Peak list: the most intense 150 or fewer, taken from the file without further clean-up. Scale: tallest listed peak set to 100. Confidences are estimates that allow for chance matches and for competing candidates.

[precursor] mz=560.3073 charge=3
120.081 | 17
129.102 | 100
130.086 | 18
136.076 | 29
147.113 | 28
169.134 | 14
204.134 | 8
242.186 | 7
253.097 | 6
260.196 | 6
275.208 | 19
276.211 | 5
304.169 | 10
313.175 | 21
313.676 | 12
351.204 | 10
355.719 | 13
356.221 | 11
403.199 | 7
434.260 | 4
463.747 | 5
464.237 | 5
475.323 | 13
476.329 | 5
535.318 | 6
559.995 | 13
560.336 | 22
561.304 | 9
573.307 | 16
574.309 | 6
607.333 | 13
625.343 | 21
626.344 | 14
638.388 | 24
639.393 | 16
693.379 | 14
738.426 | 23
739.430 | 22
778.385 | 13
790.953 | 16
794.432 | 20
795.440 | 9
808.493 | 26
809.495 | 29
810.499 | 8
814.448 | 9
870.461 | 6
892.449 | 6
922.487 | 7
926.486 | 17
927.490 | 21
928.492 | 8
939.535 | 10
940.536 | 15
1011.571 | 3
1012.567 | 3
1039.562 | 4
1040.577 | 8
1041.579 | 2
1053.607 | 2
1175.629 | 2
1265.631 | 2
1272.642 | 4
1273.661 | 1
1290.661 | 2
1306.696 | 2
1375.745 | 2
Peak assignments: 147.113 [y1 +K] | 260.196 [y2 +I] | 434.260 [y4 +SS] | 535.318 [y5 +T] | 693.379 [y7 +SA] | 794.432 [y8 +T] | 922.487 [y10 +GA] | 573.307 [b5] | 814.448 [b8 +LAG] | 129.102 [y1-H2O] | 130.086 [y1-NH3] | 242.186 [y2-H2O] | 574.309 [b5 iso1] | 795.440 [y8 iso1]
Suggested sequence: KEMALLAGATSATSSIK (0.99)
Monoisotopic mass: 1677.8971 Da
Precursor mass error: +1.8 ppm
Matched intensity: 29%
Cleavages seen: 9 of 16
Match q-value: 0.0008
From protein: E3 ubiquitin-protein ligase BRE1B (Rnf40, Q3U319)
Measured neutral mass: 1677.900 Da
Stretches of unproven order: K1-L5, L6-A7, S11-A12

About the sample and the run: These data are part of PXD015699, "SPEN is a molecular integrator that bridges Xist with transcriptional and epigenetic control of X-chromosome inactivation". In terms of species, the sample is from Mus musculus. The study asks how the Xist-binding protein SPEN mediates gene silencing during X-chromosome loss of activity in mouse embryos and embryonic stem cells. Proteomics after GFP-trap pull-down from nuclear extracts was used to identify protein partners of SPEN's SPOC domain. Recorded for this sample: material: nuclear extract; extract: GFP-trap immunoprecipitate. Proteins were subjected to digestion with trypsin. MS/MS on Q Exactive HF-X, fragmentation by HCD.